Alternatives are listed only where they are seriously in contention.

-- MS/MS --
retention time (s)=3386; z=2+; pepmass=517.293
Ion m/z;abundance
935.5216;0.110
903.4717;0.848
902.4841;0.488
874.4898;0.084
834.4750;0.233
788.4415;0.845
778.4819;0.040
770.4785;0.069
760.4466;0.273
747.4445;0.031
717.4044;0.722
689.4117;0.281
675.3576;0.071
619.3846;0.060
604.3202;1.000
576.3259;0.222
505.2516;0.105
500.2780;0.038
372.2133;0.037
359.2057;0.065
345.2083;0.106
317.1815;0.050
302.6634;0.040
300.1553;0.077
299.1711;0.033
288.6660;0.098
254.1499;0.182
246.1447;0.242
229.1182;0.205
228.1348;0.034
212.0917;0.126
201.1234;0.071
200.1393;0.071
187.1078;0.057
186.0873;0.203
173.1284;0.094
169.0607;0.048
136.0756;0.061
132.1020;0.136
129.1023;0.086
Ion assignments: 132.1020 [y1 +I] | 246.1447 [y2 +N] | 317.1815 [y3 +A] | 505.2516 [b4] | 604.3202 [b5 +V] | 302.6634 [b5^2+] | 717.4044 [b6 +I] | 359.2057 [b6^2+] | 788.4415 [b7 +A] | 902.4841 [b8 +N] | 228.1348 [y2-18] | 229.1182 [y2-17] | 299.1711 [y3-18] | 300.1553 [y3-17] | 576.3259 [a5] | 689.4117 [a6] | 760.4466 [a7] | 874.4898 [a8] | 186.0873 [AN internal] | 136.0756 [Y immonium]
Proposed peptide: YRANVIANI
Assignment confidence: 0.99
Modified residues: none
Molecular formula: C46H76N14O13
Matched intensity: 68%
Bond coverage: 5 of 8
Protein: Tumor necrosis factor alpha-induced protein 2 (TNFAIP2, Q03169)
Residues whose order the peaks leave open: Y1-N4

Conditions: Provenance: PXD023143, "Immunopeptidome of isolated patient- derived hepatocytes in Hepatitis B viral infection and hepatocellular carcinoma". The sample originates from Homo sapiens. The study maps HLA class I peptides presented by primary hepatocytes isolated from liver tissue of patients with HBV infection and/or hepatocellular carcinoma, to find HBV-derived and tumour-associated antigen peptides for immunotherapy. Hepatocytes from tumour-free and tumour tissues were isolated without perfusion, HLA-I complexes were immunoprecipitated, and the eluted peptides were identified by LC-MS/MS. The sample: extract: HLA-I bound peptides (immunoprecipitation). Undigested sample; no protease applied. Which instrument and fragmentation? Orbitrap Fusion Lumos and HCD.